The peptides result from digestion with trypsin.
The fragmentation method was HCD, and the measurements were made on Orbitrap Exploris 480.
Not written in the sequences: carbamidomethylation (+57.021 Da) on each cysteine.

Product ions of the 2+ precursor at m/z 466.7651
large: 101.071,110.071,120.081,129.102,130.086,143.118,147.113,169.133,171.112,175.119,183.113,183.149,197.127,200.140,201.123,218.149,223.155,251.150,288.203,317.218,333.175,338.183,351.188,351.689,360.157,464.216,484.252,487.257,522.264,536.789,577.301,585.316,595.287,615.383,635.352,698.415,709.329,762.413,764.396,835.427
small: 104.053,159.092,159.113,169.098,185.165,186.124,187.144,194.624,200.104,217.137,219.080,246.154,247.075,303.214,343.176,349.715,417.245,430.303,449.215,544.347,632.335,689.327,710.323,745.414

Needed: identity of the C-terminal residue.
It is lysine (K).

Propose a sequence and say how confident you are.
GLM[+15.9949]ANIGLK, probability 0.99

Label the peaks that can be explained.
147.113 [y1+] | 317.218 [y3+] | 430.303 [y4+] | 544.347 [y5+] | 615.383 [y6+] | 762.413 [y7+] | 171.112 [b2+] | 129.102 [y1-H2O+] | 130.086 [y1-NH3+] | 698.415 [y7-CH4SO+] | 143.118 [a2+] | 104.053 [imm M]
Probably mixed in: HISEQNLLMDAK, 3+, precursor 466.91. Ions: 218.149 [y2+] | 251.150 [b2+] | 333.175 [y3+] | 338.183 [b3+] | 464.216 [y4+] | 577.301 [y5+] | 595.287 [b5+] | 709.329 [b6+]